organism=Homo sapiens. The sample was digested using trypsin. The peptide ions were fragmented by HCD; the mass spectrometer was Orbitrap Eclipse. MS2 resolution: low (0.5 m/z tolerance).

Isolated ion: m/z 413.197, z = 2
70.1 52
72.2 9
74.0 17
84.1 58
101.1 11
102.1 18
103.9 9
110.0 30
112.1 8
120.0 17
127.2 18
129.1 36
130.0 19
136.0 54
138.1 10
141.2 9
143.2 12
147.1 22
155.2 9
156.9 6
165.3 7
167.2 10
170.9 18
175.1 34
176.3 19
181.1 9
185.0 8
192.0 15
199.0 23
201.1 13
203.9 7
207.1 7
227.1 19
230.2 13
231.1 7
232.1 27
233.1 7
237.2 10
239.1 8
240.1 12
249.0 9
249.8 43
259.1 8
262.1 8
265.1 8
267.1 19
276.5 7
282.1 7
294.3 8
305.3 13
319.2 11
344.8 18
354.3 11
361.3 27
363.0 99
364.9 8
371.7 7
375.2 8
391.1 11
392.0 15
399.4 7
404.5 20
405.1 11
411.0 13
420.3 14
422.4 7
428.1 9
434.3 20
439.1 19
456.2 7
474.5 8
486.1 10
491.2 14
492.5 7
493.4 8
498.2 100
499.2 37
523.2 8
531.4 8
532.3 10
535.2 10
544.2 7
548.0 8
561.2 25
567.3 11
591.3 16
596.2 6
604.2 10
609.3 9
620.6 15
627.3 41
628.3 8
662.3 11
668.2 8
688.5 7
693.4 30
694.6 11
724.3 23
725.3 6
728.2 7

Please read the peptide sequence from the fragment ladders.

A precursor at m/z 413.197 with charge 2+ means a neutral mass of 824.379 Da.

Stepping through the y ions from the C-terminus, beginning from water plus a proton (19.018):
y1 175.1: +156.1 = R
y2 232.1: +57.0 = G
y4 498.2: +266.1 = a gap consistent with E + H
y5 627.3: +129.1 = E
y6 724.3: +97.0 = P
From the last y ion to the intact peptide (MH+): 101.1 = T

Together the steps give TPE(266.1 Da)GR, with each open stretch written as its mass.

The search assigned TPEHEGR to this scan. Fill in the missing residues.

266.1 = HE (calculated 266.102)
Its calculated mass is 824.378 Da, and the precursor gives 824.379.

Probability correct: 0.99
Fragment annotation:
- y1 +R, 175.1
- y2 +G, 232.1
- y4 +HE, 498.2
- y4^2, 249.8
- y5 +E, 627.3
- y6 +P, 724.3
- y6^2, 363.0
- y5-18, 609.3
- b2-18, 181.1
- a1, 74.0
- P immonium, 70.1
- H immonium, 110.0
- y4+i, 499.2
- y5+i, 628.3
- y6+i, 725.3